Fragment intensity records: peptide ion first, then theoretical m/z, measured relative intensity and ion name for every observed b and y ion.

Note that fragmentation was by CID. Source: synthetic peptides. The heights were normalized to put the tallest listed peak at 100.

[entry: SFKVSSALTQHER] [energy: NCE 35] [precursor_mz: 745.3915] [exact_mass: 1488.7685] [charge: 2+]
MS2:
235.108;1 b2
304.162;4 y2
318.671;1 b6++
354.190;1 b7++
363.203;5 b3
392.209;1 y6++
410.732;1 b8++
427.728;1 y7++
441.220;12 y3
461.256;1 b9++
462.271;34 b4
471.244;1 y8++
514.760;2 y9++
525.285;1 b10++
549.303;8 b5
564.294;5 y10++
569.279;13 y4
628.341;41 y11++
636.335;6 b6
658.336;1 b12++
670.327;33 y5
701.875;5 y12++
707.372;9 b7
783.411;26 y6
820.456;10 b8
854.448;22 y7
921.504;4 b9
941.480;30 y8
1028.512;100 y9
1049.563;5 b10
1127.580;43 y10
1186.621;6 b11
1255.675;2 y11
1315.664;7 b12
1402.744;1 y12

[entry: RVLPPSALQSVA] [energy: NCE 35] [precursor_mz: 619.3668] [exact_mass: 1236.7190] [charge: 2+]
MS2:
189.123;1 y2
256.177;1 b2
276.155;1 y3
361.221;1 b7++
369.261;36 b3
404.214;2 y4
417.763;1 b8++
466.314;1 b4
481.793;4 b9++
517.298;4 y5
525.309;15 b10++
563.366;3 b5
574.843;100 b11++
588.335;1 y6
650.398;1 b6
675.367;1 y7
721.436;3 b7
772.420;1 y8
834.520;5 b8
869.473;38 y9
962.578;7 b9
982.557;1 y10
1049.610;3 b10

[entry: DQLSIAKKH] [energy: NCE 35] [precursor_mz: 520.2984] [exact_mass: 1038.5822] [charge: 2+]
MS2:
156.077;39 y1
242.156;4 y4++
244.093;32 b2
284.172;6 y2
342.214;5 y6++
357.177;12 b3
398.756;17 y7++
412.267;16 y3
444.209;26 b4
462.785;43 y8++
483.304;34 y4
557.293;7 b5
596.388;18 y5
628.330;13 b6
683.420;39 y6
756.425;5 b7
796.504;24 y7
884.520;100 b8
924.562;1 y8